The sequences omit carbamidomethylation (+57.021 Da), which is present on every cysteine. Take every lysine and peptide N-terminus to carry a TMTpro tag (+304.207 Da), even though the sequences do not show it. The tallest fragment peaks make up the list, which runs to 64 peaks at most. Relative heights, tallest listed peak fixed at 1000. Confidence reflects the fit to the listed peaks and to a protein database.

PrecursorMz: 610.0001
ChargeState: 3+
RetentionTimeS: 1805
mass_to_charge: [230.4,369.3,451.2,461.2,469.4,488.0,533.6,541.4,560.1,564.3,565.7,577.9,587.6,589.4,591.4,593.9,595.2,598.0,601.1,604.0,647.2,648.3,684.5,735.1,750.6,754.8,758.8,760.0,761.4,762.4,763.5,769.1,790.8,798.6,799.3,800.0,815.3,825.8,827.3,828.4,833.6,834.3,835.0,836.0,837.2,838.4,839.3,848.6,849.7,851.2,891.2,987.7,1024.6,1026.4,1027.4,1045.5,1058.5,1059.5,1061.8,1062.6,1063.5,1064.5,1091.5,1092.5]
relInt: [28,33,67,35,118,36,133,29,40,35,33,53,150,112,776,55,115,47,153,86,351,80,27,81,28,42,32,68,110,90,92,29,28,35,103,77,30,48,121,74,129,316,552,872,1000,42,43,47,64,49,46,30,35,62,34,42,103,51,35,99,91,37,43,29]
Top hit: KAEEDWTGAGR (99%)
Chemical formula: C67[13C]14H128N18[15N]4O25; Theoretical neutral mass: 1826.9772 Da; Precursor mass error: +0.7 ppm; Share of listed intensity explained: 26%; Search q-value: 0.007
Fragment assignments: [(461.2, "y5"), (647.2, "y6"), (1091.5, "y10"), (469.4, "b3^2"), (591.4, "b5^2"), (684.5, "b6^2"), (735.1, "b7^2"), (763.5, "b8^2"), (799.3, "b9^2"), (827.3, "b10^2"), (604.0, "parent-H2O^3"), (648.3, "y6 13C"), (1092.5, "y10 13C")]

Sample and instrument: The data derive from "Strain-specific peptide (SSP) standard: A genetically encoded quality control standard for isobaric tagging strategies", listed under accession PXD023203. The sample was obtained from Mus musculus. Proteins were cut into peptides with trypsin. Tandem mass spectra were obtained on Orbitrap Eclipse by means of CID fragmentation. Expect fragment mass errors of up to 0.5 m/z.